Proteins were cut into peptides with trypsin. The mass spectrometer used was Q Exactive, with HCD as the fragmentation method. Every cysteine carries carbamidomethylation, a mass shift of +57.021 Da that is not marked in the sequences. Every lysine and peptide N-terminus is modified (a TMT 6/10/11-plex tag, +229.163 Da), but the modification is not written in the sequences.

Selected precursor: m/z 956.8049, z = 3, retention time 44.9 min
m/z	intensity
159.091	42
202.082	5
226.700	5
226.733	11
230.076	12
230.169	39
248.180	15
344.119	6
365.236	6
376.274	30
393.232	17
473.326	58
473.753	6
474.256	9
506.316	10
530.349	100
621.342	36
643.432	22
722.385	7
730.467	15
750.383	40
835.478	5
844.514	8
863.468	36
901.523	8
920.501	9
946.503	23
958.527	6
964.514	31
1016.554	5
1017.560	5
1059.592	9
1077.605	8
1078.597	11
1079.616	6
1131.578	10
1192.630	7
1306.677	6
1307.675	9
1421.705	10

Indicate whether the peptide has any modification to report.
No modification to report.

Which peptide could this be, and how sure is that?
YLDELTLNDNMWDDGNSLGPK (prob. 99%)

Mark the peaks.
159.091 Imm-W, 202.082 int. NS, 230.076 int. ND, 230.169 cleaved tag, 344.119 int. NDN, 365.236 a1, 376.274 y1, 393.232 b1, 473.326 y2, 506.316 b2, 530.349 y3, 621.342 b3, 643.432 y4, 722.385 a4, 730.467 y5, 750.383 b4, 835.478 a5, 844.514 y6, 863.468 b5, 901.523 y7, 946.503 b6-H2O, 964.514 b6, 1016.554 y8, 1017.560 y8 isotope, 1059.592 b7-H2O, 1077.605 b7, 1078.597 b7 isotope, 1079.616 b7 2nd isotope, 1131.578 y9, 1306.677 b9, 1307.675 b9 isotope

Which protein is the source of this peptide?
Proteasome subunit beta type-4 (PBG1, Q7DLR9), residues 89 to 109; number of other genes with the same peptide: 1.